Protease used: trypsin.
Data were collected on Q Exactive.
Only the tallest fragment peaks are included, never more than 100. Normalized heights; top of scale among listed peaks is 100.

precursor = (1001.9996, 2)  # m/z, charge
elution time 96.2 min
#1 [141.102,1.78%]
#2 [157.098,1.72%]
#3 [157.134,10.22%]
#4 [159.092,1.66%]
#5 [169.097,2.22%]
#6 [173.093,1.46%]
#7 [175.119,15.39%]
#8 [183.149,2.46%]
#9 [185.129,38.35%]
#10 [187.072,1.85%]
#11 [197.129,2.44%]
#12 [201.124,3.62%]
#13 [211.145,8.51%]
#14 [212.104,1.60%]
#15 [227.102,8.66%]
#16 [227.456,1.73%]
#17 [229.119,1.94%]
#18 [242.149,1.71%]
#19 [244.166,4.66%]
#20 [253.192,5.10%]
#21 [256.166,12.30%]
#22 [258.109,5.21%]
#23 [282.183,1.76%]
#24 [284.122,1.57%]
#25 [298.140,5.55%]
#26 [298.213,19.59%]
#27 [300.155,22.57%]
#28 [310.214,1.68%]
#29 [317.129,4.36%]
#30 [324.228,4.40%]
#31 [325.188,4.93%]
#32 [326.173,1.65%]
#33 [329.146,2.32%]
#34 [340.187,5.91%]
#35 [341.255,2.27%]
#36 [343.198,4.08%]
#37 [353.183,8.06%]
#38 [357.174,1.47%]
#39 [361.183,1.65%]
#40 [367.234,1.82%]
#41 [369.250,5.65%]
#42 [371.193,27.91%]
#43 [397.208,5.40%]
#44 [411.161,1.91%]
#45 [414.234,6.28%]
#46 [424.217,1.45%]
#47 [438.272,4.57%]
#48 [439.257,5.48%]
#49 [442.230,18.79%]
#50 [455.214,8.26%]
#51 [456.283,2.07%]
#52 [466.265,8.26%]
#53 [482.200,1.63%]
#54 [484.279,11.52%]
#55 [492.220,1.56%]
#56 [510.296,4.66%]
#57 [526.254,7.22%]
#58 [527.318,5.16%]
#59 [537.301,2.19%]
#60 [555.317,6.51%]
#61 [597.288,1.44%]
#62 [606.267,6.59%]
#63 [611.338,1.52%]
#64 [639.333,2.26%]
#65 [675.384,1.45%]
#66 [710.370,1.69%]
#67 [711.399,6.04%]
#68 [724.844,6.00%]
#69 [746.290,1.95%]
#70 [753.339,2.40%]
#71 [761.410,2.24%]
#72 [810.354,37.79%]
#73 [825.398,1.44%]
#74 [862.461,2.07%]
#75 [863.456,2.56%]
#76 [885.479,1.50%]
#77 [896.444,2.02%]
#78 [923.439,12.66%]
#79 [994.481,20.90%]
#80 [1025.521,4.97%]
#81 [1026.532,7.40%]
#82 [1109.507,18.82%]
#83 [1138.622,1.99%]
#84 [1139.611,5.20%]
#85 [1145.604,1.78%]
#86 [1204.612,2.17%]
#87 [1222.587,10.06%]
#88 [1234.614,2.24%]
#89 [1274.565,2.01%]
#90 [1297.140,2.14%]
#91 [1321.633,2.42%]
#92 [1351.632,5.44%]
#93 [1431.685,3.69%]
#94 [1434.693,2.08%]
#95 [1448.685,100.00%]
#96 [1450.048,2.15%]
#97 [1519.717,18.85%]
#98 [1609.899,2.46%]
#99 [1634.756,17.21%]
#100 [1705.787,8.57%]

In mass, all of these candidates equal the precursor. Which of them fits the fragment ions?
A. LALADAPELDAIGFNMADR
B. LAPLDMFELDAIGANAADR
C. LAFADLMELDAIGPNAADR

Best fit: A

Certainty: 99%
What each peak is:
141.10 → int. AP-CO
157.13 → a2
169.10 → int. AP
175.12 → y1
185.13 → b2
187.07 → int. AD
201.12 → int. LD-CO
227.10 → int. PE
229.12 → int. LD
242.15 → int. AIG
256.17 → int. ALA
258.11 → int. ADA
284.12 → int. DAP
298.14 → int. APE
298.21 → b3
300.16 → int. LAD
317.13 → int. NMA
340.19 → int. PEL
341.26 → a4
361.18 → y3
369.25 → b4
371.19 → int. ALAD
455.21 → int. PELD
456.28 → a5
466.27 → b5-H2O
484.28 → b5
492.22 → y4
526.25 → int. PELDA
527.32 → a6
537.30 → b6-H2O
555.32 → b6
606.27 → y5
639.33 → int. PELDAI
724.84 → y13++
753.34 → y6
810.35 → y7
923.44 → y8
994.48 → y9
1109.51 → y10
1222.59 → y11
1351.63 → y12
1448.69 → y13
1519.72 → y14
1634.76 → y15
1705.79 → y16